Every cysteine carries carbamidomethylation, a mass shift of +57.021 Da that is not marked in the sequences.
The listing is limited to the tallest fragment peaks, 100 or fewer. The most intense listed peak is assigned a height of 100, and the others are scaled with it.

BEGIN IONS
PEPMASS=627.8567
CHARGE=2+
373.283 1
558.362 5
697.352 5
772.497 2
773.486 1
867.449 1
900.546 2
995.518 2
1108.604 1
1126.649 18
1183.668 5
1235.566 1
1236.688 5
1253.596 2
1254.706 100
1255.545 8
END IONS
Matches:
  AGPEQK(hib)GQIIK, high, 90%
Formula: C55H95N15O18
Theoretical neutral mass: 1253.6980 Da
Precursor error: +0.7 ppm
Matched intensity: 88%
Bond coverage: 8 of 10
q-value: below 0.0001
Protein: Na(+)/H(+) exchange regulatory cofactor NHE-RF3 (Pdzk1, Q9JIL4)
Location: 259-269
Taxon: Mus musculus
Neutral mass: 1253.699 Da
Peak annotations: 373.28 y3; 558.36 y5; 697.35 b6; 772.50 y6; 900.55 y7; 995.52 b9; 1108.60 b10; 1126.65 y9; 1183.67 y10; 1254.71 parent

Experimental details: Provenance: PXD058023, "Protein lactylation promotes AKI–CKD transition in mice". In terms of species, the sample is from Mus musculus. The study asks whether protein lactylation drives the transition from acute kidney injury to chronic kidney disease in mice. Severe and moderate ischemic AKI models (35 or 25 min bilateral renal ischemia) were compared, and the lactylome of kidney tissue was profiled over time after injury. Sample conditions: material: kidney. Protease: trypsin. Acquisition was done on timsTOF Pro. Fragments with a clear isotope pattern were recalculated as singly charged ions.